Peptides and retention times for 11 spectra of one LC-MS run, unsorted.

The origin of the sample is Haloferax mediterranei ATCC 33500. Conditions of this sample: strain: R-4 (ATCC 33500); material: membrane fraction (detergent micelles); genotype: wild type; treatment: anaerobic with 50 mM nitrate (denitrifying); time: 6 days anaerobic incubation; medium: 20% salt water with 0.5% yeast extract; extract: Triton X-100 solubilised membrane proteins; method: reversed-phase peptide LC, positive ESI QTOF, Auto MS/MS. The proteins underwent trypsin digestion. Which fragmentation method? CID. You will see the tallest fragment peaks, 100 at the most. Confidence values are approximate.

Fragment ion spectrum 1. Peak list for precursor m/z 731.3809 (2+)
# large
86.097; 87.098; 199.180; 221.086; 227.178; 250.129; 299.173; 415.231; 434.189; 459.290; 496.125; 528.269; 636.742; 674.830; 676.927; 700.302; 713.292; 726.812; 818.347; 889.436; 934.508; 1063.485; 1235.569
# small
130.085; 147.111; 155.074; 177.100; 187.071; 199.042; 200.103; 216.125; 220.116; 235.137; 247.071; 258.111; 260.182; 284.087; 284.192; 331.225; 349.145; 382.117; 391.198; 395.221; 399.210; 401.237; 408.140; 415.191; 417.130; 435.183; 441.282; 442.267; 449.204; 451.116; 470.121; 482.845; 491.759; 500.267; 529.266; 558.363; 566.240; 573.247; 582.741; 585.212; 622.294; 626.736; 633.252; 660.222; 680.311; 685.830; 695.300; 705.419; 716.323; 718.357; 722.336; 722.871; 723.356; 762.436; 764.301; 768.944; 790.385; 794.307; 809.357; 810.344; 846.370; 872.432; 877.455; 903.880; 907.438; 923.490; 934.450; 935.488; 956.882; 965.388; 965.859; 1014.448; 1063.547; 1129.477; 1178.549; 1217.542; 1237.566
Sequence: LLGDEGDGFVQALK
How sure: 99%
Annotation:
y1 147.11
y3 331.23
y4 459.29
y5 558.36
y6 705.42
y7 762.44
y8 877.46
y9 934.51
y10 1063.55
y11 1178.55
y12 1235.57
y13(2+) 674.83
b2 227.18
b3 284.19
b5 528.27
b7 700.30
y1-17 130.09
y4-17 442.27
y12-18 1217.54
a2 199.18
a5 500.27
precursor-17(2+) 722.87
internal EG 187.07
Imm-L/I 86.10
RT (min): 73.9

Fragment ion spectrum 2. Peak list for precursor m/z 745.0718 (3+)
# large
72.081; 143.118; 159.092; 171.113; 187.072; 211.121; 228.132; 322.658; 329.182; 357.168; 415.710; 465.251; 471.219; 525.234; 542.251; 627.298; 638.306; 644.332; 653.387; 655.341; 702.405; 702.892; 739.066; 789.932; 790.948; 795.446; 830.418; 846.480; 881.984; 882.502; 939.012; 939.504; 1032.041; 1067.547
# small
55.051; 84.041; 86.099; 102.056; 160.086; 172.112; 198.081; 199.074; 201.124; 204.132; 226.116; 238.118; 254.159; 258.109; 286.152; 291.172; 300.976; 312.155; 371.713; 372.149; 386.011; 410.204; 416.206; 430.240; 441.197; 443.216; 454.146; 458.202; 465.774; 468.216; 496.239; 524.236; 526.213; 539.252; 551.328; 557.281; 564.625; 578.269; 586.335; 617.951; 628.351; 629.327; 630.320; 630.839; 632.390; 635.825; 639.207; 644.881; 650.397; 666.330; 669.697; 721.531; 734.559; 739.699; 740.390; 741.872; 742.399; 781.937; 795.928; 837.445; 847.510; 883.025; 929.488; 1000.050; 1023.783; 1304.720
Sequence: VAGENAIPRPVTVVWPQQSGK
How sure: 99%
Annotation:
y2 204.13
y3 291.17
y6 644.33
y7 830.42
y7(2+) 415.71
y8 929.49
y8(2+) 465.25
y14(2+) 789.93
y15(2+) 846.48
y17(2+) 939.01
y19(2+) 1032.04
b2 171.11
b3 228.13
b5 471.22
b6 542.25
b7 655.34
b13 1304.72
b14(2+) 702.41
b15(2+) 795.45
y6-17 627.30
b6-18 524.24
b6-17 525.23
b7-17 638.31
a2 143.12
precursor-18(3+) 739.07
internal GE 187.07
internal VT 201.12
internal PQ 226.12
internal PR 254.16
internal AGE 258.11
internal VW 286.15
internal AGEN 372.15
internal PRPVT 551.33
internal PRPVTV 650.40
Imm-V 72.08
Imm-L/I 86.10
Imm-E 102.06
Imm-W 159.09
RT (min): 70.5

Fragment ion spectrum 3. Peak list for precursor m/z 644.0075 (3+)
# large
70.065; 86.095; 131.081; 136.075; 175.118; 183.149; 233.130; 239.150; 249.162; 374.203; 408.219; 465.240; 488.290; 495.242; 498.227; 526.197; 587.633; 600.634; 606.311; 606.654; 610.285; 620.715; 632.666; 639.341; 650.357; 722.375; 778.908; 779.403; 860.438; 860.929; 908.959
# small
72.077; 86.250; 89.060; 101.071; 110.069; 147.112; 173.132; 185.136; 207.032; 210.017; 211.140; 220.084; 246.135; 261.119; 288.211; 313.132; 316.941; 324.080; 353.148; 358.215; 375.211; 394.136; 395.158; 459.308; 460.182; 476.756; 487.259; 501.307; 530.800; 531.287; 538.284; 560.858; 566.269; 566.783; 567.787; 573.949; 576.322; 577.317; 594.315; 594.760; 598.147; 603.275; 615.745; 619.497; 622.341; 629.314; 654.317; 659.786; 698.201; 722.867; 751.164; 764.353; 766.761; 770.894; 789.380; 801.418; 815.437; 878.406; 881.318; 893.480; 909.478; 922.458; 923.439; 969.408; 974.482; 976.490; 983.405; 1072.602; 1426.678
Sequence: LPYLYELSHQANNVIR
How sure: 99%
Annotation:
y1 175.12
y4 501.31
y10(2+) 576.32
y12(2+) 722.38
y13(2+) 778.91
y14(2+) 860.44
y15(2+) 908.96
y15(3+) 606.31
b2 211.14
b3 374.20
b5 650.36
b6 779.40
y12-17 1426.68
a2 183.15
Imm-P 70.07
Imm-L/I 86.10
Imm-Q 101.07
Imm-H 110.07
Imm-Y 136.08
RT (min): 79.9

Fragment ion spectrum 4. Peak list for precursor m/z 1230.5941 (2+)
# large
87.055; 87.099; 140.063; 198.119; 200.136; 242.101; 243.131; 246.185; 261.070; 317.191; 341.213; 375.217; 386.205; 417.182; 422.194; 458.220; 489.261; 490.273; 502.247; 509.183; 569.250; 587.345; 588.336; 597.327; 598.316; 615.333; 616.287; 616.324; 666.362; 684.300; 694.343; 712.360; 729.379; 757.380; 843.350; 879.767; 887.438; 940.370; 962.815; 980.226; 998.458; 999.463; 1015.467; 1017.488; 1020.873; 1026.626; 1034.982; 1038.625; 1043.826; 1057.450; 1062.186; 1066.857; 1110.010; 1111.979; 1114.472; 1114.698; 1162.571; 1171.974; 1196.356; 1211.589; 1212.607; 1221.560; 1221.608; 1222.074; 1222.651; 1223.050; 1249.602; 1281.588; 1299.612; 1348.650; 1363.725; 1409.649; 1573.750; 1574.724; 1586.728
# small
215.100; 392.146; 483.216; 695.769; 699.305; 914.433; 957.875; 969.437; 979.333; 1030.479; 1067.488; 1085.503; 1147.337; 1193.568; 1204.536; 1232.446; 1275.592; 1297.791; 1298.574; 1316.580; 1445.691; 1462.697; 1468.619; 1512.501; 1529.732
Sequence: IETGTLNPGDNVSFQPSDVGGEVK
How sure: 99%
Annotation:
y2 246.19
y3 375.22
y5 489.26
y6 588.34
y9 887.44
y11 1162.57
y12 1249.60
y13 1348.65
y14 1462.70
b2 243.13
b5 502.25
b6 615.33
b7 729.38
b12 1211.59
b14 1445.69
b15 1573.75
y18-18(2+) 914.43
b6-18 597.33
b7-17 712.36
b12-18 1193.57
b13-17 1281.59
precursor-18(2+) 1221.61
precursor-17(2+) 1222.07
internal GTLN 386.21
internal PGDNV 483.22
Imm-N 87.06
RT (min): 67.5

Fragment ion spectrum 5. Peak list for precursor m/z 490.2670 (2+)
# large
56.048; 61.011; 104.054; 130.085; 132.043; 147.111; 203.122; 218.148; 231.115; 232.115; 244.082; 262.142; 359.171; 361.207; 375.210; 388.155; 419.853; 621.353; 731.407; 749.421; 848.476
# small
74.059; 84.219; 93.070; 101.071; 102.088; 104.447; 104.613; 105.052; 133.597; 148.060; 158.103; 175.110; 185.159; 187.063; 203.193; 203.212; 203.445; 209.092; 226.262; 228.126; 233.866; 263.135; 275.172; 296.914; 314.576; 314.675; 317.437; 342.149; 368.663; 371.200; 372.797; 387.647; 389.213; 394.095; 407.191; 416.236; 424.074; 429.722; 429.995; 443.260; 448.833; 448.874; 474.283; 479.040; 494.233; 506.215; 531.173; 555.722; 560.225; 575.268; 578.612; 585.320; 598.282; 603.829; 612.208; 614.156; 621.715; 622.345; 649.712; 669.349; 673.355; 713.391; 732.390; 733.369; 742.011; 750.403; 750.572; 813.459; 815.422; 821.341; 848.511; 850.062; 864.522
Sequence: MVQFLVDK
How sure: 99%
Annotation:
y1 147.11
y2 262.14
y3 361.21
y4 474.28
y5 621.35
y6 749.42
y6(2+) 375.21
y7 848.48
b2 231.12
b3 359.17
y1-17 130.09
y6-18 731.41
y6-17 732.39
y7-17(2+) 416.24
b3-17 342.15
b7-18 815.42
a2 203.12
internal QFL 389.21
Imm-Q 101.07
Imm-M 104.05
RT (min): 59.0

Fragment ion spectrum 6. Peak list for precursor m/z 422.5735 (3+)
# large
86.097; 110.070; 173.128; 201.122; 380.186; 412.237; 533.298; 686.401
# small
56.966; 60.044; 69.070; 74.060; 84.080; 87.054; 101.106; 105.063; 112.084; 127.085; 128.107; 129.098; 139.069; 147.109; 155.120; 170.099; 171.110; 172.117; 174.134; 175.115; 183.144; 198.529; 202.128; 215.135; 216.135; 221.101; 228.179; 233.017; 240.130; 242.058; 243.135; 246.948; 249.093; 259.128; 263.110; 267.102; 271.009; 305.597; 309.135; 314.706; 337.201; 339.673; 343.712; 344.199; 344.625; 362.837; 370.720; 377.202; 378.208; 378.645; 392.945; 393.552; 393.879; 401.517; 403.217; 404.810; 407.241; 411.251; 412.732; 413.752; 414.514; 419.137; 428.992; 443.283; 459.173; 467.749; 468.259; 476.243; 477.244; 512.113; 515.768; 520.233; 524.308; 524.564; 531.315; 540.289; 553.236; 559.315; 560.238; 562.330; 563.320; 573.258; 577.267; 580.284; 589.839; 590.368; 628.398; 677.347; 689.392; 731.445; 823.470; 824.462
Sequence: SIIEHPLVTEK
How sure: 98%
Annotation:
y1(2+) 74.06
y3 377.20
y6 686.40
y6(2+) 343.71
y7 823.47
y7(2+) 412.24
y9(2+) 533.30
y10(2+) 589.84
b2 201.12
y2-17 259.13
y8-18(2+) 467.75
a1 60.04
a2 173.13
internal IE 243.14
internal IEHP 477.24
Imm-K-17 84.08
Imm-L/I 86.10
Imm-K 101.11
Imm-H 110.07
RT (min): 43.5

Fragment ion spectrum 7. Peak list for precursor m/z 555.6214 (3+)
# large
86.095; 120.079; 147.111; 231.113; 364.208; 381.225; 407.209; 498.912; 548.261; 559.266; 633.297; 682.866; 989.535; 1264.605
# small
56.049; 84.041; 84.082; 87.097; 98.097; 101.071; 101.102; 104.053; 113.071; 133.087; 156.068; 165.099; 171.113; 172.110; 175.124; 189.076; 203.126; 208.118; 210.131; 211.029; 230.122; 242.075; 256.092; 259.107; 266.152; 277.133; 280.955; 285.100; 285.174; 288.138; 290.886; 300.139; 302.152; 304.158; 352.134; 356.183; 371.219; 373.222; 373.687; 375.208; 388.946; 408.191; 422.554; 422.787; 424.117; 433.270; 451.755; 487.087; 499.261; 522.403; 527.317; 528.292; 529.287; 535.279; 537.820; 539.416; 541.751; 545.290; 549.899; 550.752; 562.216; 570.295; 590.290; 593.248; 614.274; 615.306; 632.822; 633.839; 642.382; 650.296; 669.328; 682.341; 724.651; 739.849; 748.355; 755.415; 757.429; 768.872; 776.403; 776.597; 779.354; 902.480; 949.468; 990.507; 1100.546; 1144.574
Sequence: IGMVFQSFNLFPHK
How sure: 99%
Annotation:
y1 147.11
y3 381.23
y4 528.29
y6 755.42
y7 902.48
y7(2+) 451.76
y8 989.54
y10(2+) 632.82
y13(2+) 776.40
b2 171.11
b3 302.15
y9-17 1100.55
internal GMV 288.14
Imm-L/I 86.10
Imm-Q 101.07
Imm-M 104.05
Imm-F 120.08
RT (min): 97.0

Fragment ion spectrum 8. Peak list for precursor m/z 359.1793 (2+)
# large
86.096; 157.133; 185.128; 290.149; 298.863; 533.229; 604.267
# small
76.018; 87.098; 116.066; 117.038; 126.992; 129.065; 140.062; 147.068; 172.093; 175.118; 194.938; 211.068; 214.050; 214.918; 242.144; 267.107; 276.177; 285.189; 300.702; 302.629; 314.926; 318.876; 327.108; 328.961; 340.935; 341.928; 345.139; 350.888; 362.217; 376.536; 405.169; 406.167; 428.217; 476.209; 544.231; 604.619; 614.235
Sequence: IAGADDR
How sure: 99%
Annotation:
y1 175.12
y2 290.15
y3 405.17
y4 476.21
y5 533.23
y6 604.27
b2 185.13
b5 428.22
a2 157.13
internal AG 129.07
Imm-L/I 86.10
Imm-L/I 13C 87.10
RT (min): 5.3

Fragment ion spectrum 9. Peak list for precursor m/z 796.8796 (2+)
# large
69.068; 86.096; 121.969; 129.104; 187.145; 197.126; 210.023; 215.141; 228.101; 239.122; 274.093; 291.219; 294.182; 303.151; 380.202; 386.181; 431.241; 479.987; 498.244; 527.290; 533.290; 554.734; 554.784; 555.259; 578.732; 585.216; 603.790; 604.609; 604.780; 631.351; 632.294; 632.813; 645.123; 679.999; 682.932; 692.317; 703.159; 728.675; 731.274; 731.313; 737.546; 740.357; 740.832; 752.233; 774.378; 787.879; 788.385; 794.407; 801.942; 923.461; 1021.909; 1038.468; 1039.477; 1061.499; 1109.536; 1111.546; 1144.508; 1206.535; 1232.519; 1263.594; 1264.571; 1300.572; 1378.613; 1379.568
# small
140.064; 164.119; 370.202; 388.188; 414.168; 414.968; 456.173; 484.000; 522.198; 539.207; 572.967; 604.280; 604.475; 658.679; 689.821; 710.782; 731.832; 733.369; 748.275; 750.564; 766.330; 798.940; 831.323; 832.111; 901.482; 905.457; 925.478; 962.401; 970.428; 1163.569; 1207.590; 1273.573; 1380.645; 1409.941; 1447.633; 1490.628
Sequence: ITDGPADEYVTHFK
How sure: 99%
Annotation:
y2 294.18
y3 431.24
y5 631.35
y6 794.41
y7 923.46
y8 1038.47
y9 1109.54
y9(2+) 555.26
y10(2+) 603.79
y11 1263.59
y11(2+) 632.29
y12 1378.61
y12(2+) 689.82
b2 215.14
b9 962.40
b10 1061.50
y7-18 905.46
y13-17(2+) 731.83
b2-18 197.13
b11-18 1144.51
a2 187.15
precursor-18(2+) 787.88
precursor-17(2+) 788.39
internal THF 386.18
Imm-L/I 86.10
RT (min): 52.1

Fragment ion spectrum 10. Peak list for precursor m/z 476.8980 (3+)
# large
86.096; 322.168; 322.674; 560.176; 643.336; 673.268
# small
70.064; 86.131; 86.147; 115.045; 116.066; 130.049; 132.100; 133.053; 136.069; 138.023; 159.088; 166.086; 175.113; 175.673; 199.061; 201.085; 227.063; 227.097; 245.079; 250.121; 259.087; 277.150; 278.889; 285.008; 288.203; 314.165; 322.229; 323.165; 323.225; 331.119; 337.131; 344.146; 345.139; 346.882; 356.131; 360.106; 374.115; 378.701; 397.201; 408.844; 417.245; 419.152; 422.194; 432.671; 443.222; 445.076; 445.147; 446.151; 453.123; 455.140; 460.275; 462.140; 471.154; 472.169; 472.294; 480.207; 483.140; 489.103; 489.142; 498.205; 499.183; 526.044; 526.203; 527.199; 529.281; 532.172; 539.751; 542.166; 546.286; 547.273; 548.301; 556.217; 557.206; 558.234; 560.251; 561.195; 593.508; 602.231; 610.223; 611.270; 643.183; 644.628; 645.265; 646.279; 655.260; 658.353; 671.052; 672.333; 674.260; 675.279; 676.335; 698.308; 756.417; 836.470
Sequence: IDDEEALPEELR
How sure: 99%
Annotation:
y2 288.20
y3 417.25
y4 546.29
y5 643.34
y5(2+) 322.17
y6 756.42
b3 344.15
b5 602.23
b6 673.27
b6-18 655.26
internal EA 201.09
internal DE 245.08
internal DEE 374.12
internal DDEE 489.14
Imm-P 70.06
Imm-L/I 86.10
RT (min): 56.4

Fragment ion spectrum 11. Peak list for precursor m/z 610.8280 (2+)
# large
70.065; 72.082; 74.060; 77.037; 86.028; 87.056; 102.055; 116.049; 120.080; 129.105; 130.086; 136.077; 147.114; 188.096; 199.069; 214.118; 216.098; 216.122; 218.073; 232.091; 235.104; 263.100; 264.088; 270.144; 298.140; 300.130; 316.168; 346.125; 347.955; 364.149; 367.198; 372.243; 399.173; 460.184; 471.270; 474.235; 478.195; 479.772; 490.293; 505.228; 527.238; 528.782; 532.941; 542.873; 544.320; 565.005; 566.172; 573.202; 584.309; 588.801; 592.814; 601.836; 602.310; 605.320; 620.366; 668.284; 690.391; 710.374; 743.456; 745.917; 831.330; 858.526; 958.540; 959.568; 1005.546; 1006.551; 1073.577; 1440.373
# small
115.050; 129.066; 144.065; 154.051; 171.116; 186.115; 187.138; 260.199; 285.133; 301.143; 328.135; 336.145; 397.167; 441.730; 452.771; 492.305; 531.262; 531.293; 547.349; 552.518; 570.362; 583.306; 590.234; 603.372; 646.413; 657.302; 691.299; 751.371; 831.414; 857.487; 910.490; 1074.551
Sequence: FDTNPVSTVLK
How sure: 99%
Annotation:
y1 147.11
y2 260.20
y5 547.35
y6 646.41
y7 743.46
y7(2+) 372.24
y9 958.54
y10 1073.58
b2 263.10
b3 364.15
b4 478.20
b10 1074.55
y1-17 130.09
y9-17(2+) 471.27
y10-17(2+) 528.78
b4-18 460.18
a2 235.10
precursor-18(2+) 601.84
precursor-17(2+) 602.31
Imm-P 70.07
Imm-V 72.08
Imm-T 74.06
Imm-N 87.06
Imm-F 120.08
RT (min): 64.0